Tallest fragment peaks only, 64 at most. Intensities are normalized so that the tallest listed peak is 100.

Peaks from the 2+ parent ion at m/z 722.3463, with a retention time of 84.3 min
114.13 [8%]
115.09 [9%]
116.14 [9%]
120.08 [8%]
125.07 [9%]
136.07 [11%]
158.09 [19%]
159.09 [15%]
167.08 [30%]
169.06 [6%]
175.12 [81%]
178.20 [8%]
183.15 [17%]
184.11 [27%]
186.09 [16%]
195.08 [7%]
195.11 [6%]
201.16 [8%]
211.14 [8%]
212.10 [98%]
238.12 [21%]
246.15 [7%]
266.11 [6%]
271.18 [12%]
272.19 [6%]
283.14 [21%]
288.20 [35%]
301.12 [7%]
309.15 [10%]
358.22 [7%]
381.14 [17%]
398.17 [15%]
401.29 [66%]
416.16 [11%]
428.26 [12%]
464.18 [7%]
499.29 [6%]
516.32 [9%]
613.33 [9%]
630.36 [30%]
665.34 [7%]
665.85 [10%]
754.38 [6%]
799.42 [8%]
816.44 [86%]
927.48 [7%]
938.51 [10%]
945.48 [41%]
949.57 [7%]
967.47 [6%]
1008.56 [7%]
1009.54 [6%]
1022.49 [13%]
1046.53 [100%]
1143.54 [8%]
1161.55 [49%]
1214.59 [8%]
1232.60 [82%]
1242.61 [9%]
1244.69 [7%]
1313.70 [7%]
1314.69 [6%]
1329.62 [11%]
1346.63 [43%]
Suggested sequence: PNADTEWNDILR [0.99]
Elemental formula: C62H94N18O22 | Error: -0.7 ppm | Matched intensity: 76% | Protein match: Phosducin-like protein 3 (Pdcl3, Q8BVF2) | Residues: 4-15 | Order not shown by the fragments: none
Matched peaks: y1-NH3 (158.09), imm W (159.09), y1 (175.12), a2 (184.11), internal NA (186.09), b2-NH3 (195.08), b2 (212.10), b3-NH3 (266.11), y2-NH3 (271.18), b3 (283.14), y2 (288.20), internal NAD (301.12), b4-NH3 (381.14), b4 (398.17), y3 (401.29), internal WND (416.16), y4-NH3 (499.29), y4 (516.32), y5-NH3 (613.33), y5 (630.36), y6-NH3 (799.42), y6 (816.44), y7-H2O (927.48), y7 (945.48), y8 (1046.53), y9-H2O (1143.54), y9 (1161.55), y10-H2O (1214.59), y10 (1232.60), y11-NH3 (1329.62), y11 (1346.63)

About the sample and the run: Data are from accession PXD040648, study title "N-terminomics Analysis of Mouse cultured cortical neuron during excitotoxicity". organism=Mus musculus. Proteolysis was carried out with trypsin. Instrument used: LTQ Orbitrap. Fragmentation used: HCD.